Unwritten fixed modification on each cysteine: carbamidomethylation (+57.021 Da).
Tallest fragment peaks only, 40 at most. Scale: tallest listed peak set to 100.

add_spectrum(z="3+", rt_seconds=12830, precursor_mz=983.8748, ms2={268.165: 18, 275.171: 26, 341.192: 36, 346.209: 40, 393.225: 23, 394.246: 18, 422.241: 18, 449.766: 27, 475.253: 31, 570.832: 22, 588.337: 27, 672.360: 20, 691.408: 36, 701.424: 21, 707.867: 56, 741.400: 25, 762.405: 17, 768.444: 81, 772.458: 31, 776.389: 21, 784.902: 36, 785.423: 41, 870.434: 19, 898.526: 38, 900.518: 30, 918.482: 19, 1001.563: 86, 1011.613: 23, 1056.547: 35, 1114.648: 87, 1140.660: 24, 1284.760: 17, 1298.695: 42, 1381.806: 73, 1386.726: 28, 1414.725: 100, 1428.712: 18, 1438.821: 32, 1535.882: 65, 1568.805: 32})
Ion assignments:
y3: 275.171
y4: 346.209
y5: 475.253
y6: 588.337
y7: 701.424
y8: 772.458
y9: 900.518
y10: 1001.563
y11: 1114.648
y13: 1284.760
y14: 1381.806
y14^2: 691.408
y15: 1438.821
y16: 1535.882
y16^2: 768.444
b3: 341.192
b6: 672.360
b7^2: 393.225
b8: 898.526
b8^2: 449.766
b9: 1011.613
b10: 1140.660
b10^2: 570.832
b12: 1414.725
b12^2: 707.867
b14: 1568.805
b14^2: 784.902
b17^2: 918.482
b14-NH3^2: 776.389
a12: 1386.726
internal-PGI: 268.165
internal-PGPGI: 422.241
Best match: PSRPPHLLLECNPGPGILTQALLEAGAK
Chance of being right: 99%
Mods: only the fixed ones; Molecular formula: C131H217N37O38S; Backbone bonds with an ion: 19 of 27; Protein: Dimethyladenosine transferase 2, mitochondrial (TFB2M, Q9H5Q4); Protein positions: 92-119; Protein's organism: Homo sapiens; Observed mass: 2948.603 Da

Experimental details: The sample was taken from Homo sapiens. Enzymatic digestion was performed using trypsin. Fragmentation used: HCD.